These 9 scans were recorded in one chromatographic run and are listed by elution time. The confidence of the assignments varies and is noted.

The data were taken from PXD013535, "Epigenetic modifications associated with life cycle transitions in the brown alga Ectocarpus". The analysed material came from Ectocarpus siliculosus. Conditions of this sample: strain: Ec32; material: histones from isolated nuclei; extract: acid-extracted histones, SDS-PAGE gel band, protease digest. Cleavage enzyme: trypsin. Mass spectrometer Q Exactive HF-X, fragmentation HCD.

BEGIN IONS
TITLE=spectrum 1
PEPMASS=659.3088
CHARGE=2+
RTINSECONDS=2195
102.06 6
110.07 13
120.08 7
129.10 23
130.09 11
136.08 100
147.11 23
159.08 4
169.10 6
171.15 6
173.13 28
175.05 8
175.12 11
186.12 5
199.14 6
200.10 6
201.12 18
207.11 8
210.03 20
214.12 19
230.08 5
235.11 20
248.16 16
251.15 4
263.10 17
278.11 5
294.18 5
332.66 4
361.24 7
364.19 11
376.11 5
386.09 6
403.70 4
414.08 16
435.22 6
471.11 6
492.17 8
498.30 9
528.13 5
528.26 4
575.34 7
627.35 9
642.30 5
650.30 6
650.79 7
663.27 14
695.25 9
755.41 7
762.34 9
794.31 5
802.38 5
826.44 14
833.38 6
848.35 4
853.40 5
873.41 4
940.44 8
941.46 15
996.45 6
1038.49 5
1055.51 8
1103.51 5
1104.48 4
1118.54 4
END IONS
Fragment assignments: 136.08: immonium Y | 147.11: y1 | 129.10: y1-H2O | 235.11: a2 | 263.10: b2 | 248.16: y2 | 941.46: y8 | 826.44: y7 | 110.07: immonium H | 130.09: y1-NH3 | 498.30: y4 | 627.35: y5 | 492.17: b4 | 1055.51: y9 | 361.24: y3 | 650.79: parent-NH3²⁺ | 755.41: y6 | 102.06: immonium E | 650.30: parent-H2O²⁺ | 200.10: int AQ | 278.11: int YN | 230.08: int ND | 1038.49: y9-NH3 | 528.26: y9²⁺ | 251.15: int HL
Potential peptides:
- [+27.9949]-AYNDAQEHLTK, probability 75%

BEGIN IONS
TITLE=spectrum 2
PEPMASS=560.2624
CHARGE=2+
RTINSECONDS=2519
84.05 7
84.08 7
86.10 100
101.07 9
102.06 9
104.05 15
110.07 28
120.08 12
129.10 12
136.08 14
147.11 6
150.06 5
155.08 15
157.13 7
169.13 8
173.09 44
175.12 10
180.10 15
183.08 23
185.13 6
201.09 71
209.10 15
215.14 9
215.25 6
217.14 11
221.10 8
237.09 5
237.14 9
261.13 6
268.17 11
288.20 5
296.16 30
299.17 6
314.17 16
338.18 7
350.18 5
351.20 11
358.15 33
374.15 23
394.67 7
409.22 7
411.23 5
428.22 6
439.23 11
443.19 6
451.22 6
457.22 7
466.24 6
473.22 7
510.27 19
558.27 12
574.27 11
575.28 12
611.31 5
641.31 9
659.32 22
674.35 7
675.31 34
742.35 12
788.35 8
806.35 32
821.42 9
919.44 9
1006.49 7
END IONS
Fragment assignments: 86.10: immonium L/I | 201.09: b2 | 173.09: a2 | 358.15: y3 | 806.35: y7 | 296.16: b3-H2O | 110.07: immonium H | 183.08: b2-H2O | 659.32: y6 | 314.17: b3 | 209.10: int HA | 104.05: immonium M | 558.27: y5 | 742.35: y7-CH4SO | 439.23: int TTVH | 641.31: y6-H2O | 102.06: a1 | 919.44: y8 | 237.14: int VH | 788.35: y7-H2O | 221.10: y2 | 157.13: int AL-CO | 338.18: int TVH | 409.22: int TVHA | 84.05: immonium E-H2O | 394.67: y7-H2O²⁺ | 457.22: y4 | 443.19: b4-H2O | 261.13: int LM[+15.9949] | 451.22: y8-H2O²⁺ | 185.13: int AL | 150.06: y1
Potential peptides:
- EALM[+15.9949]TTVHAM, probability 95%

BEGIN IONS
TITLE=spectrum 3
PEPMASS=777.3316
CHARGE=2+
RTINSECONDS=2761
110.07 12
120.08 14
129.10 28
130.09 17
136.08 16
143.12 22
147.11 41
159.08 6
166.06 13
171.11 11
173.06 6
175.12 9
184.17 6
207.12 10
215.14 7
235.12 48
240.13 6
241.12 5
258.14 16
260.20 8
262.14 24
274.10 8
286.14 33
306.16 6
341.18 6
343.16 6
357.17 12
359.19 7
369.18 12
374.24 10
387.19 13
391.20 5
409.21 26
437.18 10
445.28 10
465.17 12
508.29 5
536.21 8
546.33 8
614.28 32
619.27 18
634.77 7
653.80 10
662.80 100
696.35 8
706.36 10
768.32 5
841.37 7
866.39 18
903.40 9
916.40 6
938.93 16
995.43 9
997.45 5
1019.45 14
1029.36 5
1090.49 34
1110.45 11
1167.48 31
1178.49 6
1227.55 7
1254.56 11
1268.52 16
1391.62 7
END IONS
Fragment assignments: 147.11: y1 | 286.14: b3 | 1167.48: y10 | 129.10: y1-H2O | 866.39: y7 | 130.09: y1-NH3 | 1268.52: y11 | 258.14: a3 | 387.19: b4 | 369.18: b4-H2O | 1110.45: y9 | 374.24: y3 | 706.36: y6 | 445.28: y4 | 995.43: y8 | 546.33: y5 | 260.20: y2 | 634.77: y11²⁺ | 359.19: a4 | 173.06: b2 | 768.32: parent-H2O²⁺
Potential peptides:
- N[+0.9840]GLTGDEC[+57.0215]C[+57.0215]TANIK, probability 98%

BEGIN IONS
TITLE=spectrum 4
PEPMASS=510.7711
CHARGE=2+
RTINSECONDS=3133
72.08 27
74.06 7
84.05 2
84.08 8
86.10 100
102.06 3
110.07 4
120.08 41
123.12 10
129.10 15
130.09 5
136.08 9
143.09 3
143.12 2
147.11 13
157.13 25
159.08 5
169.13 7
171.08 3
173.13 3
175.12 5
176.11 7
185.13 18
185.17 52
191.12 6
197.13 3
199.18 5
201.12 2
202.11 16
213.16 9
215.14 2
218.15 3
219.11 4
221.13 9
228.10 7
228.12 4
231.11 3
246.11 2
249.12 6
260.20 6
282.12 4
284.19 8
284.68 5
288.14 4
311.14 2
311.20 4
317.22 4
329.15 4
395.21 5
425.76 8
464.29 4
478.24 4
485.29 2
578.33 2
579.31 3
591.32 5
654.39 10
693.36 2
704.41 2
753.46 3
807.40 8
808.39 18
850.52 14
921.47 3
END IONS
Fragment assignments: 86.10: immonium L/I | 185.17: a2 | 120.08: immonium F | 72.08: immonium V | 808.39: y7 | 129.10: y1-H2O | 147.11: y1 | 213.16: b2 | 84.08: immonium K-NH3 | 260.20: y2 | 130.09: y1-NH3 | 464.29: y4 | 317.22: y3 | 921.47: y8 | 578.33: y5 | 693.36: y6
Potential peptides:
- VIN[+0.9840]DNFGIK, probability 90%

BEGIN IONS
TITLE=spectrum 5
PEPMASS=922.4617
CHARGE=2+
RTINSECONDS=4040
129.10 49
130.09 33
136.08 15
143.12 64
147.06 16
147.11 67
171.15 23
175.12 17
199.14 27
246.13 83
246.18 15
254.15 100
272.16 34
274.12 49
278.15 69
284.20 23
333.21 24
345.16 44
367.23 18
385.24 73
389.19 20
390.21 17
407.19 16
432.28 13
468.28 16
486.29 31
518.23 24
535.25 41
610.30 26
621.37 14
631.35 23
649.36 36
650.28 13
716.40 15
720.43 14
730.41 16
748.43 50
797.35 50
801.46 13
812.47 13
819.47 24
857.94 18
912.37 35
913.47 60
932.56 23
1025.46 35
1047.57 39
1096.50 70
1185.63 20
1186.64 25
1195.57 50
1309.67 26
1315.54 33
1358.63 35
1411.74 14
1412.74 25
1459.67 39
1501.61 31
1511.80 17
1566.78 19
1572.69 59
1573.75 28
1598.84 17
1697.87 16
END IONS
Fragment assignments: 254.15: b2-H2O | 385.24: b3 | 1096.50: y9 | 278.15: y2 | 147.11: y1 | 913.47: parent-H2O²⁺ | 797.35: y6 | 748.43: b6 | 1195.57: y10 | 129.10: y1-H2O | 535.25: y4 | 1047.57: b9 | 1459.67: y12 | 649.36: b5 | 912.37: y7 | 1358.63: y11 | 1025.46: y8 | 272.16: b2 | 130.09: y1-NH3 | 486.29: b4 | 1309.67: b11 | 518.23: y4-NH3 | 284.20: int VAL | 631.35: b5-H2O | 932.56: b8 | 389.19: y3-H2O | 1566.78: b13 | 857.94: y14²⁺ | 367.23: b3-H2O | 407.19: y3 | 468.28: b4-H2O | 730.41: b6-H2O | 136.08: immonium Y | 720.43: a6 | 650.28: y5 | 801.46: b7-H2O
Potential peptides:
- EK[+14.0157]LTYVALDFDQEMK, probability 85%
- E[+14.0157]KLTYVALDFDQEMK, probability 5%
The doubt is over which residue is modified.

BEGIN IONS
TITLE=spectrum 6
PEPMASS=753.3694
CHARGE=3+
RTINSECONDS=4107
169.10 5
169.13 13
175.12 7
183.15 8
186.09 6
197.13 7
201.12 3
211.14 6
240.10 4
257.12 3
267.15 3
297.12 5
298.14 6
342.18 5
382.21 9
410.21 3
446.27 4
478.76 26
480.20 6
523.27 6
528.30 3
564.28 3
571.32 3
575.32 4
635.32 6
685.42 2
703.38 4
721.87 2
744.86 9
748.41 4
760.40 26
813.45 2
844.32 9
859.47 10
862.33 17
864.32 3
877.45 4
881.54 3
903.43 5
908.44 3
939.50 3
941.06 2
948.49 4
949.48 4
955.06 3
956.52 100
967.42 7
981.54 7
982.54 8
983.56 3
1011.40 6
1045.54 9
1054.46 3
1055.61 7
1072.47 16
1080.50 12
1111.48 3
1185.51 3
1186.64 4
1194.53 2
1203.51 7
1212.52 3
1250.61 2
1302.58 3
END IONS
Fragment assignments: no assignments
Potential peptides: none found

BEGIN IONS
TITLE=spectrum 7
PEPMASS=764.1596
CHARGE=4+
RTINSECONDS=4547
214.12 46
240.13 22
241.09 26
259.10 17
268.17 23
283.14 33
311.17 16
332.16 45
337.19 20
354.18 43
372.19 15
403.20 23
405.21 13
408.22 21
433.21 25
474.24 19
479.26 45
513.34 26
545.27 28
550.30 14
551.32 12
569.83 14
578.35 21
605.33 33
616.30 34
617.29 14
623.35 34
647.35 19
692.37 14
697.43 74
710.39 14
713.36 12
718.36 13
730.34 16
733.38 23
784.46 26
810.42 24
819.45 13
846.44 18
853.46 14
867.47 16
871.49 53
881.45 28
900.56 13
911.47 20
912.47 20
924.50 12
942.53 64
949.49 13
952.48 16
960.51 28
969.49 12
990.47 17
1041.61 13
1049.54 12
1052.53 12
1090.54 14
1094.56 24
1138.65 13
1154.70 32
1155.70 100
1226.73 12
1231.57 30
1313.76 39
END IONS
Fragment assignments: 697.43: y7 | 942.53: y10 | 871.49: y9 | 214.12: int AAA | 354.18: b4-H2O | 513.34: y5 | 784.46: y8 | 241.09: b3-H2O | 268.17: int PVA | 240.13: int PAA | 846.44: b8 | 259.10: b3 | 311.17: int PAAA | 372.19: b4 | 569.83: y12²⁺ | 1041.61: y11 | 949.49: b20-H2O²⁺ | 1138.65: y12
Potential peptides:
- NGSLVDFITSTASPKPAAASPVASSP[+15.9949]APVAVK, probability 35%

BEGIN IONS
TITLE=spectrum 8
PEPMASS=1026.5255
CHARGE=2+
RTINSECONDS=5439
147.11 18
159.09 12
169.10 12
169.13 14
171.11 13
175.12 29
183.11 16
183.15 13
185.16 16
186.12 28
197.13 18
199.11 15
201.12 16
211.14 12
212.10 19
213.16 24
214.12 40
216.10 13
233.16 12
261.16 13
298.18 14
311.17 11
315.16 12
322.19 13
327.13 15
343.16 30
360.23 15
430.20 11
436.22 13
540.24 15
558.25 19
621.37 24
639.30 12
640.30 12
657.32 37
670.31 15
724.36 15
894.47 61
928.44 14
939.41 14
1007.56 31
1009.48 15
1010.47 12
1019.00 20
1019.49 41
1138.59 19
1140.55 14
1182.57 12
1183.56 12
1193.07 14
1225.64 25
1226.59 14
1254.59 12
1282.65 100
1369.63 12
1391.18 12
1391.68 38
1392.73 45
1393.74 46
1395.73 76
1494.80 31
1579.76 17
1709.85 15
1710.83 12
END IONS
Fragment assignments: 1282.65: y12 | 1395.73: y13 | 894.47: y8 | 214.12: b2 | 657.32: b6 | 1494.80: y14 | 1007.56: y9 | 343.16: b3 | 175.12: y1 | 186.12: a2 | 1225.64: y11 | 621.37: y5 | 213.16: int VI | 1138.59: y10 | 558.25: b5 | 185.16: int VI-CO | 183.11: int SI-H2O | 201.12: int SI | 540.24: b5-H2O | 216.10: int SQ | 171.11: int IG | 322.19: y2 | 315.16: a3 | 639.30: b6-H2O | 640.30: b6-NH3 | 430.20: b4
Potential peptides:
- NVQ[+0.9840]SQVIGSMIGTDSIVFR, probability 95%

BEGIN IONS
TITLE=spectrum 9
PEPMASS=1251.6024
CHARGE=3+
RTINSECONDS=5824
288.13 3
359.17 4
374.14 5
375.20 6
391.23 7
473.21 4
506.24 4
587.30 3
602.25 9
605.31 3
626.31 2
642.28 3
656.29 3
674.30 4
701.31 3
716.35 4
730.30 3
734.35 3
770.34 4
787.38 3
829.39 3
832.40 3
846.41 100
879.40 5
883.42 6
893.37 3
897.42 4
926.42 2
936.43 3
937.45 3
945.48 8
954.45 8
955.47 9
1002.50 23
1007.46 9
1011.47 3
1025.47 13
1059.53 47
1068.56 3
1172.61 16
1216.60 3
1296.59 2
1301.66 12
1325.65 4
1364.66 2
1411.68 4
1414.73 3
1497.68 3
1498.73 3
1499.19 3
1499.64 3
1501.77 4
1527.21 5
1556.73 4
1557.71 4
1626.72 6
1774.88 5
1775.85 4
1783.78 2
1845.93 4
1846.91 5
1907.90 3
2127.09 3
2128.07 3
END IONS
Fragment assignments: 846.41: y7 | 1059.53: y10 | 1002.50: y9 | 1172.61: y11 | 1025.47: b9 | 1301.66: y12 | 602.25: int PEM[+15.9949]VE | 1007.46: b9-H2O | 945.48: y8 | 375.20: y3 | 1626.72: b14 | 1774.88: y17 | 879.40: b7-H2O | 374.14: int PEM[+15.9949] | 473.21: int PEM[+15.9949]V | 1845.93: y18 | 359.17: b3 | 506.24: b4 | 1501.77: y14 | 716.35: b6-H2O | 897.42: b7 | 734.35: b6 | 2127.09: y21 | 605.31: b5 | 1497.68: b13 | 1414.73: y13 | 288.13: b2 | 936.43: b8-H2O | 829.39: y7-NH3 | 1907.90: b17 | 587.30: b5-H2O | 1364.66: y26²⁺
Potential peptides:
- TWAFVEYGAPEM[+15.9949]VEPAIAGSESLELGGVPC[+71.0371]TVEAR, probability 65%